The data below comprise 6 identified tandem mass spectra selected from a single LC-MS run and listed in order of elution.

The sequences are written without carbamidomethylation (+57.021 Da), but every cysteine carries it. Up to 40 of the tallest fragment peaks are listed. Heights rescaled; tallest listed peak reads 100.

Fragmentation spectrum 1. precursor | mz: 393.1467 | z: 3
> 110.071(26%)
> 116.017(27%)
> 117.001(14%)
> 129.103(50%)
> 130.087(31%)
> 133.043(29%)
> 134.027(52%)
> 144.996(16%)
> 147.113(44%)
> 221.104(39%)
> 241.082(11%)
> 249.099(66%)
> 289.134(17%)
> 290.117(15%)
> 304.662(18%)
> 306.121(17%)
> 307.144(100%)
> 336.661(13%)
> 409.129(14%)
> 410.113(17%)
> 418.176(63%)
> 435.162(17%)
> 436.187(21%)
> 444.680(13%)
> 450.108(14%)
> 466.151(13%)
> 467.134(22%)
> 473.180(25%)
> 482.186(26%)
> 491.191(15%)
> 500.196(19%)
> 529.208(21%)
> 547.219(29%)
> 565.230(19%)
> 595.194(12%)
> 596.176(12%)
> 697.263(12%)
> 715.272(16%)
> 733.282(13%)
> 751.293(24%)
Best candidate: CQ[Deamidated]HGEEECK
Estimated probability: 98%
Competing matches: none found
Backbone bonds with an ion: 6 of 8
Order taken from the database: C1-Q2, G4-E5
Labelled peaks:
  110.071 imm H
  129.103 y1-H2O
  130.087 y1-NH3
  133.043 a1
  147.113 y1
  289.134 y2-H2O
  290.117 y2-NH3
  307.144 y2
  409.129 b3-H2O
  410.113 b3-NH3
  418.176 y3-H2O
  436.187 y3
  444.680 y7++
  466.151 b4-H2O
  467.134 b4-NH3
  500.196 y8-H2O++
  547.219 y4-H2O
  565.230 y4
  595.194 b5-H2O
  596.176 b5-NH3
  733.282 y6-H2O
  751.293 y6

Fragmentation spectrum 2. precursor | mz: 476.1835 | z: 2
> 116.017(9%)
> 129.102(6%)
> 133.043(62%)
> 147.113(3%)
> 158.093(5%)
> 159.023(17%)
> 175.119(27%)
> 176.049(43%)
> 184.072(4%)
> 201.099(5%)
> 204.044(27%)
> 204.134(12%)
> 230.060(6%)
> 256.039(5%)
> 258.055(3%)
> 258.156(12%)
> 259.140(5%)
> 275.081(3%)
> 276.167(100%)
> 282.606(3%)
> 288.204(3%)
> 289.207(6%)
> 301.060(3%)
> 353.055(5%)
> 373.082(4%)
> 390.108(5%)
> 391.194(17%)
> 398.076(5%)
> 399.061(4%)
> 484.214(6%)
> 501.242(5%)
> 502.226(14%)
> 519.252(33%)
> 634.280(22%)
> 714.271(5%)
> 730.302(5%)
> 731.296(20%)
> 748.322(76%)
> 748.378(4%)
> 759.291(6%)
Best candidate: [Carbamyl]-CNDQDTR
Estimated probability: 99%
Competing matches: none found
Backbone bonds with an ion: 6 of 6
Order taken from the database: none
Labelled peaks:
  133.043 imm C(cam)
  158.093 y1-NH3
  175.119 y1
  176.049 a1
  204.044 b1
  258.156 y2-H2O
  259.140 y2-NH3
  276.167 y2
  301.060 b2-NH3
  391.194 y3
  501.242 y4-H2O
  502.226 y4-NH3
  519.252 y4
  634.280 y5
  731.296 y6-NH3
  748.322 y6

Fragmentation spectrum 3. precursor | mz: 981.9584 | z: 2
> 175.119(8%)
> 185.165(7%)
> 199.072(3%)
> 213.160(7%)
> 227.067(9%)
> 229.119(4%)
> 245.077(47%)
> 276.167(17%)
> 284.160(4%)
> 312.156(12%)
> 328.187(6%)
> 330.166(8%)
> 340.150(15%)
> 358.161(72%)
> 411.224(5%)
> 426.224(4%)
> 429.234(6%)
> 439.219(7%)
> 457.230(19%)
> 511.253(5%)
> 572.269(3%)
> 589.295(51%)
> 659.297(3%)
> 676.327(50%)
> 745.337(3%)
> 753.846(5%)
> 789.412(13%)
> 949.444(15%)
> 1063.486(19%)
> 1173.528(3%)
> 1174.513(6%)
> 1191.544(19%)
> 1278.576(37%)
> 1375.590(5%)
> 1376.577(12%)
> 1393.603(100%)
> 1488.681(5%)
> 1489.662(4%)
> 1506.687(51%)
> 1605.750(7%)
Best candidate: EDIVLN[Deamidated]SQNCISPSETR
Estimated probability: 99%
Competing matches: none found
Backbone bonds with an ion: 13 of 16
Order taken from the database: E1-D2, P13-E15
Labelled peaks:
  175.119 y1
  185.165 int IV-CO
  213.160 int IV
  227.067 b2-H2O
  229.119 int DI
  245.077 b2
  276.167 y2
  328.187 int DIV
  330.166 a3
  340.150 b3-H2O
  358.161 b3
  429.234 a4
  439.219 b4-H2O
  457.230 b4
  572.269 y5-NH3
  589.295 y5
  659.297 y6-NH3
  676.327 y6
  745.337 y13-NH3++
  753.846 y13++
  789.412 y7
  949.444 y8
  1063.486 y9
  1173.528 y10-H2O
  1174.513 b10
  1191.544 y10
  1278.576 y11
  1375.590 y12-H2O
  1376.577 y12-NH3
  1393.603 y12
  1488.681 y13-H2O
  1489.662 y13-NH3
  1506.687 y13
  1605.750 y14

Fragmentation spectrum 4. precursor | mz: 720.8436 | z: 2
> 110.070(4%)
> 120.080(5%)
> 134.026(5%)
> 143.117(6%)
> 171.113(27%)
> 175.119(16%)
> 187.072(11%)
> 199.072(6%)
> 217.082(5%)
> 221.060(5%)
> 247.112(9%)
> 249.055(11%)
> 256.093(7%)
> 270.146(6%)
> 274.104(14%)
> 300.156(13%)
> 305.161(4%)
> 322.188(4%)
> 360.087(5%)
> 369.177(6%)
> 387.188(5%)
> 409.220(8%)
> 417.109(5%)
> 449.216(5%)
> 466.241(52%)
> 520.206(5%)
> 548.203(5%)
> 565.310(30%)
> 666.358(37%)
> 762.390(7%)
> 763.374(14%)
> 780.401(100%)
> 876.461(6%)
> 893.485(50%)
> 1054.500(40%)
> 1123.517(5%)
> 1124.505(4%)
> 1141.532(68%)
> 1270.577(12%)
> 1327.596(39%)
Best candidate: LGESCIN[Deamidated]TVGSFR
Estimated probability: 99%
Competing matches: none found
Backbone bonds with an ion: 10 of 12
Order taken from the database: C5-N7
Labelled peaks:
  120.080 imm F
  143.117 a2
  171.113 b2
  175.119 y1
  187.072 int GE
  199.072 int ES-H2O
  217.082 int ES
  256.093 int GES-H2O
  274.104 int GES
  300.156 b3
  305.161 y2-NH3
  322.188 y2
  369.177 b4-H2O
  387.188 b4
  409.220 y3
  449.216 y4-NH3
  466.241 y4
  565.310 y5
  666.358 y6
  763.374 y7-H2O
  876.461 y8-H2O
  1054.500 y9
  1123.517 y10-H2O
  1124.505 y10-NH3
  1141.532 y10
  1270.577 y11
  1327.596 y12

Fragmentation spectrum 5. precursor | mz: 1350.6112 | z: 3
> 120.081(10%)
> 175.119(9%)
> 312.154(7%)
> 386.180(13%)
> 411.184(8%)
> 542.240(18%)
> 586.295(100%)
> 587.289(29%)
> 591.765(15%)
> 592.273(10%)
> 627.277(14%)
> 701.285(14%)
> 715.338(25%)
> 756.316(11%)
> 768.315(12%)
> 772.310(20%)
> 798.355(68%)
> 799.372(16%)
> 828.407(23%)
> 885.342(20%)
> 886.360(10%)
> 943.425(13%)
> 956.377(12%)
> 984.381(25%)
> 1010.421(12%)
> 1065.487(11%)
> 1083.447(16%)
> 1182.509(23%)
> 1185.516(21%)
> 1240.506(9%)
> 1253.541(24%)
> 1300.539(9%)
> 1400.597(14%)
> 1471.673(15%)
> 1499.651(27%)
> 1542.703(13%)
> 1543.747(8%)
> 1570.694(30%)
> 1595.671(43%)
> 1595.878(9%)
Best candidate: GRGDGQ[Deamidated]EAPDVVAFVAPGESQQEEPPTDNQDIEPGQER
Estimated probability: 90%
Competing matches: none found
Backbone bonds with an ion: 7 of 37
Order taken from the database: G1-D4, G5-E7, A8-V11, A13-I32, P34-E37
Labelled peaks:
  120.081 imm F
  175.119 y1
  312.154 int PDV
  386.180 b4
  542.240 b11++
  586.295 y5
  591.765 b12++
  627.277 int PGESQQ
  701.285 b7
  715.338 y6

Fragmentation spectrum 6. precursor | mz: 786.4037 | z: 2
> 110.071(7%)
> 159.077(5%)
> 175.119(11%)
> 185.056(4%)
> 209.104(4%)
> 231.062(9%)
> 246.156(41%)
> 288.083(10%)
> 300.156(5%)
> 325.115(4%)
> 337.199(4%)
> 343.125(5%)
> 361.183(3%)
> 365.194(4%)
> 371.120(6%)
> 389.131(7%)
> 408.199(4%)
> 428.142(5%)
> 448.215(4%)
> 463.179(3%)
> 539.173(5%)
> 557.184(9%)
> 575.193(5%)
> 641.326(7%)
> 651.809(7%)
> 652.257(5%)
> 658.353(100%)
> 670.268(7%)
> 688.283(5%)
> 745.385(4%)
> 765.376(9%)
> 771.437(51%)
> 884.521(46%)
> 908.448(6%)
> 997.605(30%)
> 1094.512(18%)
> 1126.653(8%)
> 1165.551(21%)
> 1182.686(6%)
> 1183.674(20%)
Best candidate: DDGTGQ[Deamidated]LLLPLSDAR
Estimated probability: 99%
Competing matches: none found
Backbone bonds with an ion: 12 of 14
Order taken from the database: P10-L11
Labelled peaks:
  159.077 int GT
  175.119 y1
  231.062 b2
  246.156 y2
  288.083 b3
  300.156 int GQ[Deamidated]L
  361.183 y3
  371.120 b4-H2O
  389.131 b4
  428.142 b5-H2O
  448.215 y4
  557.184 b6-H2O
  575.193 b6
  641.326 y6-NH3
  658.353 y6
  670.268 b7-H2O
  688.283 b7
  771.437 y7
  884.521 y8
  997.605 y9
  1126.653 y10
  1183.674 y11

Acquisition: Organism(s): Homo sapiens. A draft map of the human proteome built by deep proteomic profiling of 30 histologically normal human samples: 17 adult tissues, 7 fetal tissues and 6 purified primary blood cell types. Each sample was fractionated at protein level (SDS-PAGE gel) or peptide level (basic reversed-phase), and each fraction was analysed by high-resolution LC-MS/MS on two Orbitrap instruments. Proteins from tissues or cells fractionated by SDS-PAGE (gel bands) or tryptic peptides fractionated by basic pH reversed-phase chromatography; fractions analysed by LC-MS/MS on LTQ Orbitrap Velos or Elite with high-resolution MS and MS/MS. Experimental condition: clinical group: histologically normal; time: fetal; material: placenta; extract: basic reversed-phase peptide fractionation; method: basic reversed-phase fractionation, LTQ Orbitrap Elite; fraction: 09. Digested with trypsin. Dissociation method: HCD.